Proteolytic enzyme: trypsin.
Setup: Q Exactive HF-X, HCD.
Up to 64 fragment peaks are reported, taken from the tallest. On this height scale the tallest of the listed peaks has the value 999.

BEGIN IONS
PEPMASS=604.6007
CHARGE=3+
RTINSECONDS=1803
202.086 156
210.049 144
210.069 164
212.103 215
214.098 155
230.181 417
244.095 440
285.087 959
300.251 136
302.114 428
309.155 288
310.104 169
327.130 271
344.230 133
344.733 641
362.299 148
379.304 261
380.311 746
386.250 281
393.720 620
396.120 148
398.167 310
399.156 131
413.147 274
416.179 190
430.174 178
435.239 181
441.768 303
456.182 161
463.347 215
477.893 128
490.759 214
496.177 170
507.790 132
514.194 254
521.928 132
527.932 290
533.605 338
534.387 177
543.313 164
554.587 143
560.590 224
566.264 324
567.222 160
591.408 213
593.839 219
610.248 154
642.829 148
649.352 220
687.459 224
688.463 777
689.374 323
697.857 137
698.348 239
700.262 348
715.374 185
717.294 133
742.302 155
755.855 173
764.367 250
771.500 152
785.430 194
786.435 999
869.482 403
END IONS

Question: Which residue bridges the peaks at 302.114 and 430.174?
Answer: Gap of 128.060 observed, consistent with residue mass 128.059 for glutamine (Q).

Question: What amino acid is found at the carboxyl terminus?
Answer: The residue is lysine (K).

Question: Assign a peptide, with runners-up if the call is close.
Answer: WDQTADQT[Phospho]PGAT[Phospho]PK[Label:2H(4)]K[Label:2H(4)]
P(correct): 99%
Lower-ranked matches: none found

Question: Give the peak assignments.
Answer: 380.311 [y(3) +PK[Label:2H(4)]K[Label:2H(4)]], 689.374 [y(6) +GAT[Phospho]], 786.435 [y(7) +P], 393.720 [y(7) 2+], 755.855 [y(13) 2+], 302.114 [b(2) +WD], 430.174 [b(3) +Q], 717.294 [b(6) +TAD], 362.299 [y(3)-H2O], 463.347 [y(4)-H3PO4], 543.313 [y(4)-H2O], 534.387 [y(5)-H3PO4], 591.408 [y(6)-H3PO4], 688.463 [y(7)-H3PO4], 344.733 [y(7)-H3PO4 2+], 869.482 [y(8)-H3PO4], 435.239 [y(8)-H3PO4 2+], 642.829 [y(12)-H3PO4 2+], 764.367 [y(14)-H3PO4 2+], 413.147 [b(3)-NH3], 514.194 [b(4)-NH3], 700.262 [b(6)-NH3], 230.181 [PK[Label:2H(4)] internal], 244.095 [DQ internal], 416.179 [DQTA internal]

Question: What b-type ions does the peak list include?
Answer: b2, b3 and b6.

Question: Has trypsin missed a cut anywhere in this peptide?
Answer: None present.